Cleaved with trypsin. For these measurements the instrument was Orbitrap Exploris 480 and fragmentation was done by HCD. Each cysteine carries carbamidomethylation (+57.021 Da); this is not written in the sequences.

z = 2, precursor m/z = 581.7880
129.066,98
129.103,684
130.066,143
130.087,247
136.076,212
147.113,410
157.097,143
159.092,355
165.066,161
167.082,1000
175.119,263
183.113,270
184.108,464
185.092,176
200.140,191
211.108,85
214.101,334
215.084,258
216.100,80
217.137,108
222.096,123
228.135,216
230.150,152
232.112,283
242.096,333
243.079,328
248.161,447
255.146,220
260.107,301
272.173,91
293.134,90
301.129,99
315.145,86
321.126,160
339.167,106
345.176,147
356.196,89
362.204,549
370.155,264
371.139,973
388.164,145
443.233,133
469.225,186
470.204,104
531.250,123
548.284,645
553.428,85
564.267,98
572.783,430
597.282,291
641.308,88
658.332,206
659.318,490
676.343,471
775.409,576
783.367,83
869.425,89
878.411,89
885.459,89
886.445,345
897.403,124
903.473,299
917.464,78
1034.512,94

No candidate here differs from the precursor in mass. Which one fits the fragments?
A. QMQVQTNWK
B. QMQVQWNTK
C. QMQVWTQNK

B; QMQVQWNTK.

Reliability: very high, 99%
What each peak is: 129.10 y1-H2O; 130.09 y1-NH3; 147.11 y1; 159.09 immonium W; 200.14 internal QV-CO; 216.10 internal NT; 228.14 internal QV; 230.15 y2-H2O; 232.11 a2; 242.10 b2-H2O; 243.08 b2-NH3; 248.16 y2; 260.11 b2; 301.13 internal WN; 315.15 internal QW; 345.18 y3-NH3; 356.20 internal QVQ; 362.20 y3; 370.16 b3-H2O; 371.14 b3-NH3; 388.16 b3; 443.23 y7-H2O^2+; 469.23 b4-H2O; 470.20 b4-NH3; 548.28 y4; 572.78 parent-H2O^2+; 597.28 b5-H2O; 658.33 y5-H2O; 659.32 y5-NH3; 676.34 y5; 775.41 y6; 783.37 b6-H2O; 885.46 y7-H2O; 886.45 y7-NH3; 897.40 b7-H2O; 903.47 y7; 1034.51 y8